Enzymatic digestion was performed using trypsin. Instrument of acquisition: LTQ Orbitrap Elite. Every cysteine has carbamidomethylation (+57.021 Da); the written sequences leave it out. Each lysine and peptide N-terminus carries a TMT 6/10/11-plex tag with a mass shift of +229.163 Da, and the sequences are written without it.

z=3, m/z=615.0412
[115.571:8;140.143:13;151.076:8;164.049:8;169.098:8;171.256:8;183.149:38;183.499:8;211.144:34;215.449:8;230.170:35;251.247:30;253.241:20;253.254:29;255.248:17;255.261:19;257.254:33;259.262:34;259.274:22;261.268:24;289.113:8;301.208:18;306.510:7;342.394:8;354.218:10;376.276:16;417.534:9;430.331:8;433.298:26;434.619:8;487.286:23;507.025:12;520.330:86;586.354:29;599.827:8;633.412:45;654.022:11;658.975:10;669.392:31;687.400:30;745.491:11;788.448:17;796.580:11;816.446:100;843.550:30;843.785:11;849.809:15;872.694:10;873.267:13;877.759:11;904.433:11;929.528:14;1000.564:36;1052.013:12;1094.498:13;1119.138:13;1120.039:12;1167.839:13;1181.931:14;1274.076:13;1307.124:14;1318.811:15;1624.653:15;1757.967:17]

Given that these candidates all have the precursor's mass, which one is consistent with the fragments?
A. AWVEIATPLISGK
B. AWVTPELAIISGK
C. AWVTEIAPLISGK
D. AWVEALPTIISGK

The answer is C.

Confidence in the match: near certain
Annotated peaks:
* 230.170 = cleaved tag
* 301.208 = b1
* 376.276 = y1
* 433.298 = y2
* 487.286 = b2
* 520.330 = y3
* 586.354 = b3
* 633.412 = y4
* 669.392 = b4-H2O
* 687.400 = b4
* 788.448 = a5
* 816.446 = b5
* 843.550 = y6
* 929.528 = b6
* 1000.564 = b7